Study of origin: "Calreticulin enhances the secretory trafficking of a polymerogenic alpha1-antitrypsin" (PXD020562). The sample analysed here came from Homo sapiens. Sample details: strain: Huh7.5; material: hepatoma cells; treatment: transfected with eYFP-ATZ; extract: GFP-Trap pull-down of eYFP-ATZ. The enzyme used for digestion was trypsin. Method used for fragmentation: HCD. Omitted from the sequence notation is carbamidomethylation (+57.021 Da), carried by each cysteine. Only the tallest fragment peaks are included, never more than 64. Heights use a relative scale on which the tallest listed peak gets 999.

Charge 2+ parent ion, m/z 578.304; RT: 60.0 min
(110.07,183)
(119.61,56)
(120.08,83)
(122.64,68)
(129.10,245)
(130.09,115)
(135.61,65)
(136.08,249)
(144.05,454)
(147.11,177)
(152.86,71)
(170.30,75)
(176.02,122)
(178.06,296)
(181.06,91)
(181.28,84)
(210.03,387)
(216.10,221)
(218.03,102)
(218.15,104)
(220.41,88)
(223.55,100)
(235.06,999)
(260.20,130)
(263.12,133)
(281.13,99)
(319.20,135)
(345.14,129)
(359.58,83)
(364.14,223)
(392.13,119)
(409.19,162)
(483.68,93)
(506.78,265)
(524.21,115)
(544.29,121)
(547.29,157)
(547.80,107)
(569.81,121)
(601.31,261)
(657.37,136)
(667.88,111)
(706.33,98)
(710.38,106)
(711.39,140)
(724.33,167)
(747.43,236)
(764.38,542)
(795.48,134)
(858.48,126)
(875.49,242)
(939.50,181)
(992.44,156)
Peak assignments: 110.07 (Imm-H), 129.10 (y1-H2O), 130.09 (y1-NH3), 147.11 (y1), 218.15 (y2), 263.12 (b2-H2O), 281.13 (b2), 319.20 (y3), 409.19 (b3), 506.78 (y9 2+), 524.21 (b4), 706.33 (b6-H2O), 724.33 (b6), 747.43 (y7), 858.48 (y8-NH3), 875.49 (y8)
Candidates:
* (+42.01)-THQDLSITAK (99%)
Formula: C49H82N14O18; Monoisotopic mass: 1154.5932 Da; Share of listed intensity explained: 28%; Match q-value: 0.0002; Protein's organism: Homo sapiens; Residues whose order the peaks leave open: L5-S6